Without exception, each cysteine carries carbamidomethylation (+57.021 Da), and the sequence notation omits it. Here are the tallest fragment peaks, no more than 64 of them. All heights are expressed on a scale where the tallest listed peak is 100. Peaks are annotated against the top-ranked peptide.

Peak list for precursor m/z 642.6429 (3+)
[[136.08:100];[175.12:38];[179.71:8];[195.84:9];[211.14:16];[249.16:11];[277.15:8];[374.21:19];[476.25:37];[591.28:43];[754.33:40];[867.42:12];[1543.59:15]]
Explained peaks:
175.12: y1
476.25: y4
591.28: y5
754.33: y6
867.42: y7
211.14: b2
374.21: b3
249.16: internal IY-CO
277.15: internal IY
136.08: imm. Y
Interpretation: PIYLQDDDVLYDTAER
Estimated confidence: 90%
Modifications: none
Molecular formula: C85H128N20O31
Calculated monoisotopic mass: 1924.9054 Da
Precursor mass error: +0.7 ppm
Share of listed intensity explained: 91%
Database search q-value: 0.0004
Organism: Sordaria macrospora
Order not shown by the fragments: P1-I2, L4-V9, T13-E15

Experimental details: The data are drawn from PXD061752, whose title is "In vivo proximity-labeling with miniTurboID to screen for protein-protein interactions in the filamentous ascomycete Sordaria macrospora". Material from Sordaria macrospora was analysed. The peptides come from proteins digested with trypsin. Mass spectrometer: Q Exactive HF. Fragments with a clear isotope pattern were recalculated as singly charged ions.